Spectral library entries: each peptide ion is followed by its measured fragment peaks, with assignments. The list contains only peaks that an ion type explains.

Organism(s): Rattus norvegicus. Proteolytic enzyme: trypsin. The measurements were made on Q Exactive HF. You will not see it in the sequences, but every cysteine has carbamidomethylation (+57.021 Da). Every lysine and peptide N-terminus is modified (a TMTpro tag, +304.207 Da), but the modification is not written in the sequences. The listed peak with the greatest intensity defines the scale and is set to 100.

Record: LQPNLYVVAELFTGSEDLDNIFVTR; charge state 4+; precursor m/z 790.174
120.08 40 immonium F
136.08 33 immonium Y
171.11 6 int VA
175.12 12 y1
184.11 5 int PN-CO
199.14 4 int VV
201.09 7 int AE
212.10 17 int PN
243.13 4 int EL
276.17 12 y2
300.16 9 int VAE
305.21 5 cleaved tag
314.17 7 int AEL
325.19 6 int PNL
375.24 10 y3
418.30 20 b1
522.30 34 y4
546.36 71 b2
635.39 9 y5
749.43 25 y6
757.45 63 b4
842.54 8 a5
864.46 31 y7
870.54 100 b5
977.54 19 y8
1005.61 4 a6
1016.57 6 b6-NH3
1033.60 50 b6
1092.57 25 y9
1132.67 41 b7
1221.61 11 y10
1231.74 18 b8
1302.78 7 b9
1308.64 11 y11
1347.64 5 y12-H2O
1365.67 31 y12
1431.82 5 b10
1448.70 5 y13-H2O
1466.71 21 y13
1613.78 9 y14
Certainty: secure, 99%

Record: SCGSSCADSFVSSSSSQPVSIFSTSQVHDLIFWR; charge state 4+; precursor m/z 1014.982
120.08 69 immonium F
175.12 10 y1
284.16 11 int PVS
347.10 11 int CAD
392.25 10 b1
434.13 10 int SCAD
508.27 22 y3
552.28 8 b2
609.30 14 b3
621.35 10 y4
696.33 44 b4
734.44 23 y5
765.35 19 b5-H2O
783.36 36 b5
849.46 17 y6
925.38 18 b6-H2O
943.39 31 b6
986.52 38 y7
1085.59 16 y8
1111.45 11 b8-H2O
1129.46 35 b8
1198.48 68 b9-H2O
1213.65 11 y9
1216.49 62 b9
1300.68 25 y10
1335.56 7 a10
1345.55 23 b10-H2O
1363.56 25 b10
1401.73 21 y11
1462.63 12 b11
1488.76 44 y12
1635.83 69 y13
1748.91 19 y14
1835.95 45 y15
1935.02 7 y16
2014.05 10 y17-H2O
2032.07 100 y17
2142.11 21 y18-H2O
2247.16 10 y19
2334.19 10 y20
2421.22 11 y21
2508.26 10 y22
2577.27 7 y23-H2O
2595.28 25 y23
2694.36 9 y24
Certainty: secure, 99%